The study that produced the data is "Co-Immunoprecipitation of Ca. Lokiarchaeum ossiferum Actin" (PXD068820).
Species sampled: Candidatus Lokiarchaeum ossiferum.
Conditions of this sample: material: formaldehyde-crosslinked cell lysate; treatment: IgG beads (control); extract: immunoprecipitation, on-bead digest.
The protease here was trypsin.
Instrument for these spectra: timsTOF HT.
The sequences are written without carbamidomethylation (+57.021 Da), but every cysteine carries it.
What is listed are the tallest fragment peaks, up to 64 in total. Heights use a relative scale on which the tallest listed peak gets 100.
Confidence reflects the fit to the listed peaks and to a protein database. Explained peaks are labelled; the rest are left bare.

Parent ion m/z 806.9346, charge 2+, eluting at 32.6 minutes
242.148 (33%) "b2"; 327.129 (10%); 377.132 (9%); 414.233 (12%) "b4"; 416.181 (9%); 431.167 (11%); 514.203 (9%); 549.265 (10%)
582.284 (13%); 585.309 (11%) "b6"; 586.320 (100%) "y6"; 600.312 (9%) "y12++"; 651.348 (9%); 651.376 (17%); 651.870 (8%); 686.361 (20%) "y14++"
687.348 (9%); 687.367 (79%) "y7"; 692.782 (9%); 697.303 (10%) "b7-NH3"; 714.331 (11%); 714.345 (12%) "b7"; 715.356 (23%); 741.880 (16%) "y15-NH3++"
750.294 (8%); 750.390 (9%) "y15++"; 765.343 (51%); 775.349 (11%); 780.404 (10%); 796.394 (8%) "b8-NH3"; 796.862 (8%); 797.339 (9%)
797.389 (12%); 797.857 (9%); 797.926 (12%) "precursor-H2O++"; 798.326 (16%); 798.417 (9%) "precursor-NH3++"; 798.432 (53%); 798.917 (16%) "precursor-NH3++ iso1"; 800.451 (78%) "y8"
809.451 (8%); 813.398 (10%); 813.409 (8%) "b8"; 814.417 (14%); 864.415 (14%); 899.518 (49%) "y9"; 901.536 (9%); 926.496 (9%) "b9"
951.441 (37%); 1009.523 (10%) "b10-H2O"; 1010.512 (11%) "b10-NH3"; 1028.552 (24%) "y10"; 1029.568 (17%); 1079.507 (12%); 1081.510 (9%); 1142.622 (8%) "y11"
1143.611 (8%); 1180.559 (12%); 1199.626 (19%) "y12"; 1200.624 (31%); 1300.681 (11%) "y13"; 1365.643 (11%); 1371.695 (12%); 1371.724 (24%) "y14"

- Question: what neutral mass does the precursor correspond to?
  Result 1611.855 Da; calc: (m/z − 1.00728) × 2.

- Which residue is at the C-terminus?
  K (lysine).

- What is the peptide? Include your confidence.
  IQATGNEVLTPEAAAK (very high)

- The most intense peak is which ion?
  The annotation at m/z 586.320 is y6, which stands for the last 6 residues (PEAAAK), charge 1+.

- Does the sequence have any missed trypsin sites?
  The peptide contains none.